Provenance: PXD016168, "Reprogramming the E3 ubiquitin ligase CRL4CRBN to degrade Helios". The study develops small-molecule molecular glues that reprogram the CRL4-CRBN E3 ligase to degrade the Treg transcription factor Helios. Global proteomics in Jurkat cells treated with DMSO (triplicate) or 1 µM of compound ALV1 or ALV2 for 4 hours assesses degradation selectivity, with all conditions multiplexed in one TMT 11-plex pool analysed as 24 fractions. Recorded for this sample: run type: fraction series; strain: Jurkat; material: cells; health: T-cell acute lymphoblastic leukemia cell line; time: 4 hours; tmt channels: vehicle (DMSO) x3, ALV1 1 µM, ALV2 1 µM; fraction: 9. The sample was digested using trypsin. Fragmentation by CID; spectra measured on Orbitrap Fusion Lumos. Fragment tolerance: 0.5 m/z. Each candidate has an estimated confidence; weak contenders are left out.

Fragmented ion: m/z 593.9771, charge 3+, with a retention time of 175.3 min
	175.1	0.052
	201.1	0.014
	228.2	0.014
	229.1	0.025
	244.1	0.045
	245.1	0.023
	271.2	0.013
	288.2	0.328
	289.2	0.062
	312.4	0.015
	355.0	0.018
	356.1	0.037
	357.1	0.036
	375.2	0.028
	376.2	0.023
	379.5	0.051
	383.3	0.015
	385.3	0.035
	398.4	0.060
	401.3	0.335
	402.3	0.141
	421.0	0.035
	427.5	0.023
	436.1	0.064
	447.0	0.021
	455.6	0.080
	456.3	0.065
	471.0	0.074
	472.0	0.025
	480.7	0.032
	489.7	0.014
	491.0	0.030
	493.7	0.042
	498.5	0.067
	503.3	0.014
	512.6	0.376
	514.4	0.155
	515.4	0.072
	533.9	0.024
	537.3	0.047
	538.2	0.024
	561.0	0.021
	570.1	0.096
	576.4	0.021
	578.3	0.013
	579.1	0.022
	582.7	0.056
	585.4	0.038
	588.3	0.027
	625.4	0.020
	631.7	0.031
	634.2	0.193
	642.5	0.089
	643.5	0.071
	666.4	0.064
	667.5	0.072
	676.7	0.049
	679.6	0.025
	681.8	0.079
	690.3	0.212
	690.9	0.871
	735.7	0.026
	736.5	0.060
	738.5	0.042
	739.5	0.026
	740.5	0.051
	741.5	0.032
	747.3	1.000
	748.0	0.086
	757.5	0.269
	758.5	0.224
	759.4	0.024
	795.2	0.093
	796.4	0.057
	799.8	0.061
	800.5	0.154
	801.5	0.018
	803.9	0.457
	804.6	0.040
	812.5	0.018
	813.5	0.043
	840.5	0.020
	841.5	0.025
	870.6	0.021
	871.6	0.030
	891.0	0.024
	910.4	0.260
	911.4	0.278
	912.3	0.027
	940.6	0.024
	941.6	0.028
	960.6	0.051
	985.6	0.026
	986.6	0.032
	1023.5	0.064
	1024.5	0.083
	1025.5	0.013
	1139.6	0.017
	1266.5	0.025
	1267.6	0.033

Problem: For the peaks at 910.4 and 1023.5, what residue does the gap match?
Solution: Gap of 113.1 observed, consistent with residue mass 113.1 for leucine or isoleucine (L/I).

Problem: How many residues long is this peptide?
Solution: The peptide has 12 residues.

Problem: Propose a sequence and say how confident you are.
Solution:
1. [TMT6plex]-FC[Carbamidomethyl]EEDIDQILLR (confidence 99%)

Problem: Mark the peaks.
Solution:
175.1: y1 +R
288.2: y2 +L
401.3: y3 +L
514.4: y4 +I
642.5: y5 +Q
757.5: y6 +D
870.6: y7 +I
985.6: y8 +D
537.3: b2 +[TMT6plex]-FC[Carbamidomethyl]
666.4: b3 +E
910.4: b5 +ED
1023.5: b6 +I
512.6: b6²⁺
570.1: b7²⁺ +D
1266.5: b8 +Q
634.2: b8²⁺
690.3: b9²⁺ +I
747.3: b10²⁺ +L
803.9: b11²⁺ +L
515.4: y4 13C

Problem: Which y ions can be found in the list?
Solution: y1, y2, y3, y4, y5, y6, y7 and y8.

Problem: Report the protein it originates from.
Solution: Chromodomain-helicase-DNA-binding protein 7 (CHD7, Q9P2D1), residues 1482 to 1493 (other genes whose proteins hold it: 2).